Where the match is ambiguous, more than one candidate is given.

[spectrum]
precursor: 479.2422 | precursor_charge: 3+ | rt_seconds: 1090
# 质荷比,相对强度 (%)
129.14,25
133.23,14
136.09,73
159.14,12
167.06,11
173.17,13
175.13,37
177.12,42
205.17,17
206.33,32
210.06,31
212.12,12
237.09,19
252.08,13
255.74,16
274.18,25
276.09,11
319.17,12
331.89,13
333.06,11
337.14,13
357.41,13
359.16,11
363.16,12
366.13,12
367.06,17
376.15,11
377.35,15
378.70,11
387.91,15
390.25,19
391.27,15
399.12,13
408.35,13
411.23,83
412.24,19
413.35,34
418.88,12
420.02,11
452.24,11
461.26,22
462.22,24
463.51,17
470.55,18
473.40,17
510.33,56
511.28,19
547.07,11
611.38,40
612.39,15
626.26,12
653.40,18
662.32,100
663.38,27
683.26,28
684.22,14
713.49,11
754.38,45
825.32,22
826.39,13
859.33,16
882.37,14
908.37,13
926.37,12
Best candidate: FRNEDYTVHVR (firm)
Molecular formula: C63H94N20O19; Theoretical neutral mass: 1434.7004 Da; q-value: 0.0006; Observed mass: 1434.705 Da; Residues the ladder does not order: F1-N3, E4-D5
Fragment assignments:
175.13 → y1
274.18 → y2
411.23 → y3
206.33 → y3++
510.33 → y4
255.74 → y4++
611.38 → y5
387.91 → y6++
210.06 → b3++
662.32 → b5
331.89 → b5++
825.32 → b6
413.35 → b6++
926.37 → b7
908.37 → b7-H2O
390.25 → a3
473.40 → precursor-H2O+++
136.09 → imm(Y)
412.24 → y3 iso1
511.28 → y4 iso1
612.39 → y5 iso1
663.38 → b5 iso1
826.39 → b6 iso1

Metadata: Derived from Sus scrofa domesticus. The sample: strain: Duroc; material: seminal plasma extracellular vesicles; method: nano-LC C18, Orbitrap Fusion Lumos, positive mode, data-dependent acquisition. The digestion used trypsin. Spectra were acquired by HCD fragmentation. Fragment masses are of low resolution, good to about 0.5 m/z.